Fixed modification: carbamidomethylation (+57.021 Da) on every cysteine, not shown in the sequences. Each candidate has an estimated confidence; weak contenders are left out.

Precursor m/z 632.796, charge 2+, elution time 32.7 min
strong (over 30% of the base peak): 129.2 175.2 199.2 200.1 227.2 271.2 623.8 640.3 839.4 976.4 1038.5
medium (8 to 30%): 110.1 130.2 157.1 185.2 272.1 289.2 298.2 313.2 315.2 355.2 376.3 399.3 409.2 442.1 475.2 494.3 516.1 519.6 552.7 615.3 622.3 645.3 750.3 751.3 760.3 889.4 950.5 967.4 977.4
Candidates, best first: {"CKSEDELVER": "confident"}
Modifications: only the fixed ones
Elemental formula: C50H85N15O21S
Calculated monoisotopic mass: 1263.5765 Da
Bond coverage: 7 of 9
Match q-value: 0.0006
Measured neutral mass: 1263.577 Da
Annotation:
157.1: y1-H2O
175.2: y1
271.2: b2-H2O
289.2: b2
376.3: b3
516.1: y4
552.7: y9++
623.8: parent-H2O++
645.3: y5
760.3: y6
889.4: y7
976.4: y8
977.4: y8 isotope

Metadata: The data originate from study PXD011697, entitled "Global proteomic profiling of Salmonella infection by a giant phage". The sample was sourced from Salmonella phage SPN3US. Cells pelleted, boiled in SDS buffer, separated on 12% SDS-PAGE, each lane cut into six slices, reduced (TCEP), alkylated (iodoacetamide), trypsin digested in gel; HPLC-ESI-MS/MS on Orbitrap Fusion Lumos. Experimental condition: material: cells; medium: M9CA medium with glucose. Cleaved with trypsin. Tandem mass spectra were obtained on Orbitrap Fusion Lumos. Fragments were measured at unit resolution, so match them within 0.5 m/z.